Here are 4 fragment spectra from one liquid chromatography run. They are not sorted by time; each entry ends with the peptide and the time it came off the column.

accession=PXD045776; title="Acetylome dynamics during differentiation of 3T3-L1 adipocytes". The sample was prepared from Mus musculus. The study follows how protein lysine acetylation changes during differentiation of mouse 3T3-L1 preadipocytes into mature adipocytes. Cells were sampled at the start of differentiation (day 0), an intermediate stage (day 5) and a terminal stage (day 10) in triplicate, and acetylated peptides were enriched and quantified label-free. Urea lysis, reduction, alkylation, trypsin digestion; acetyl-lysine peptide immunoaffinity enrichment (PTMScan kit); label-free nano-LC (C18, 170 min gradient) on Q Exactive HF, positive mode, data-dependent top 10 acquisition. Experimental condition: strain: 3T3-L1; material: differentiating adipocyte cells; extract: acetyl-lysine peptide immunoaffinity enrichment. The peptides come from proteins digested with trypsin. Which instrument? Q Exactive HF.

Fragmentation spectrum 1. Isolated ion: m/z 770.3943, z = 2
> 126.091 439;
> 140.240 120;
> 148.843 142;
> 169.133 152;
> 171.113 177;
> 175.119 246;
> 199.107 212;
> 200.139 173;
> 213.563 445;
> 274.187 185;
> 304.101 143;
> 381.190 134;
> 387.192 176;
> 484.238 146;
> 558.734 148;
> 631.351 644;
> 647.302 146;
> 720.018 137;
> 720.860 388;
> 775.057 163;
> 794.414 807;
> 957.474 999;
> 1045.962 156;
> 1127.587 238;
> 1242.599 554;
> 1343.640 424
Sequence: VPTDK[Acetyl]YYGAQTVR
Assignment confidence: 0.99
Peak assignments: 175.119 = y1, 274.187 = y2, 631.351 = y6, 794.414 = y7, 957.474 = y8, 1127.587 = y9, 1242.599 = y10, 1343.640 = y11, 720.860 = y12 2+, 169.133 = a2, 171.113 = PT-CO internal, 199.107 = PT internal, 484.238 = PTDK[Acetyl] internal, 647.302 = PTDK[Acetyl]Y internal, 126.091 = immonium K(ac)-NH3
tR = 46.5 min

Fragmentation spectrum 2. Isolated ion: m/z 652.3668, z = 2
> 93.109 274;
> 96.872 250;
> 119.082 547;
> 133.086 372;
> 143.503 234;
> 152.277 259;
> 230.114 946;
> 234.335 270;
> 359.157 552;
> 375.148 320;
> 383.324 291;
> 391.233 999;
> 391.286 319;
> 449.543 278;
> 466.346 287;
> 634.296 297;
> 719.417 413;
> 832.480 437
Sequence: TQEILSQLPFK
Assignment confidence: 0.99
Peak assignments: 391.233 = y3, 719.417 = y6, 832.480 = y7, 230.114 = b2, 359.157 = b3
tR = 77.9 min

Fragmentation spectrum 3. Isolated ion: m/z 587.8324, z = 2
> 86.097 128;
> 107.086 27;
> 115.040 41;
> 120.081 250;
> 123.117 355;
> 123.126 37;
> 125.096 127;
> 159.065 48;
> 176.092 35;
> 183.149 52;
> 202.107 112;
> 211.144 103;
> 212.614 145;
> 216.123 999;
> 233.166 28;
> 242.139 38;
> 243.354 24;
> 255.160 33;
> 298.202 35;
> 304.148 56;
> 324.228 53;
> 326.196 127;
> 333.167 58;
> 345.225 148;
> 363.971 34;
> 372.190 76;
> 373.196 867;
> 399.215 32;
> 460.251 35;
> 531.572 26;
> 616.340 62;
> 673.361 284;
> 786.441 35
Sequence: QIFLGGVDK[Acetyl]R
Assignment confidence: 0.99
Peak assignments: 345.225 = y2, 460.251 = y3, 673.361 = y6, 786.441 = y7, 616.340 = b6, 372.190 = b3-NH3, 86.097 = immonium L/I, 120.081 = immonium F
tR = 91.8 min

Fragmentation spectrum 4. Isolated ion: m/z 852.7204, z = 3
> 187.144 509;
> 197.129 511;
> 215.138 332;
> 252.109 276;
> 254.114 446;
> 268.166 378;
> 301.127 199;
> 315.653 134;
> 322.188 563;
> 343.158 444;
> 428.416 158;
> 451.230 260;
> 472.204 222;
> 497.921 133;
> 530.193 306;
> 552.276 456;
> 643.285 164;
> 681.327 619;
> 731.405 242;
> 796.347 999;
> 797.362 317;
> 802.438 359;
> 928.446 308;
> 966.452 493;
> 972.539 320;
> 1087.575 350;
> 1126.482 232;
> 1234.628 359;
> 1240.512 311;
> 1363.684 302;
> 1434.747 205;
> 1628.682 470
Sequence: LTALDYHNPSGFNC[Carbamidomethyl]K[Acetyl]DETEFR
Assignment confidence: 0.99
Peak assignments: 322.188 = y2, 451.230 = y3, 552.276 = y4, 681.327 = y5, 796.347 = y6, 966.452 = y7, 1126.482 = y8, 1240.512 = y9, 1628.682 = y13, 215.138 = b2, 928.446 = b8, 197.129 = b2-H2O, 268.166 = b3-H2O, 187.144 = a2, 252.109 = HN internal, 301.127 = YH internal
tR = 69.1 min